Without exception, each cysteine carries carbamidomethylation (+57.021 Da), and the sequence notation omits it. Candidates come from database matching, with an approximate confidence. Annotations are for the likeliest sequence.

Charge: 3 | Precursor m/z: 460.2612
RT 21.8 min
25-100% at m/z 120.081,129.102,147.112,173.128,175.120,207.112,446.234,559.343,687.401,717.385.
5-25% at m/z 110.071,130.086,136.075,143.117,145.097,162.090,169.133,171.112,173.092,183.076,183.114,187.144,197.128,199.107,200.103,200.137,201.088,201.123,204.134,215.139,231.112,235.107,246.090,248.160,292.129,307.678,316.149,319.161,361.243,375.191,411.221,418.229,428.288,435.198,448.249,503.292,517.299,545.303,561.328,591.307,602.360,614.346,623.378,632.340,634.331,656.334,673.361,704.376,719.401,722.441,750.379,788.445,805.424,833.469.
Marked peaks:
110.071 immonium H
129.102 y1-H2O
130.086 y1-NH3
147.112 y1
204.134 y2
307.678 y6^2
319.161 y3
418.229 y4
517.299 y5
614.346 y6
634.331 b6-H2O
Leading candidate: EKHISGLPVVDGK - confident, 99%
PTMs: none
Chemical formula: C61H103N17O19
Theoretical neutral mass: 1377.7616 Da
Error: +0.1 ppm
Bond coverage: 6 of 12
Precursor neutral mass: 1377.762 Da
Residues the ladder does not order: E1-L7
Probably co-isolated: KSTPFAAQVAAER (3+), giving y1 175.120, y4 446.234, y5 545.303, b6 632.340, y6 673.361

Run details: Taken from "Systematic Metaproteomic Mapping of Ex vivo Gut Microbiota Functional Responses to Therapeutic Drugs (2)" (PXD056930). The study tests how 312 therapeutic compounds affect the metaproteomes of six ex vivo cultured human gut microbiota, looking at functional redundancy and antimicrobial resistance proteins. This deposit holds two label-free runs from the drug-screen plates. Recorded for this sample: organism: human gut metagenome; material: feces (ex vivo cultured gut microbiota). The sample was digested using trypsin. Fragmentation by HCD; spectra measured on Orbitrap Exploris 480.